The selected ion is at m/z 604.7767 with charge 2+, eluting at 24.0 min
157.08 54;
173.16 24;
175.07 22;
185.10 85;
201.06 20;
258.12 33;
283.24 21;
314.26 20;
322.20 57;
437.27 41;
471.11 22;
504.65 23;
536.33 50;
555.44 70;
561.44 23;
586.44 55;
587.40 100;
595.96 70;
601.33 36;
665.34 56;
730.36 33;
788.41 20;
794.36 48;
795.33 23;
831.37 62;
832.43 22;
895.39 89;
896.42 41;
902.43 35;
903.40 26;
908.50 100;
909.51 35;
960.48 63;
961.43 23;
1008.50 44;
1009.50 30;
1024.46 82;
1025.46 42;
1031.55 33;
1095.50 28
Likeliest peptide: LAETEEVDM(+15.99)R (prob. 99%)
Elemental formula: C48H81N13O21S
Bond coverage: 9 of 9
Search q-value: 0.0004
Matched peaks:
157.08 a2 or y1-H2O
175.07 y1
185.10 b2
314.26 b3
322.20 y2
437.27 y3
536.33 y4
595.96 precursor-H2O²⁺
665.34 y5
794.36 y6
795.33 y6+i
895.39 y7
896.42 y7+i
1024.46 y8
1025.46 y8+i
1095.50 y9

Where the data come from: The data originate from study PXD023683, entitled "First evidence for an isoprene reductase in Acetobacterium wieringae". Conditions of this sample: organism: enrichment culture (Acetobacterium wieringae and Comamonas sp.); material: cells; medium: H2/bicarbonate minimal medium; treatment: no isoprene; time: 10 days. Proteins were cut into peptides with trypsin. Acquisition: HCD on Orbitrap Fusion Lumos. Fragment masses are of low resolution, good to about 0.5 m/z.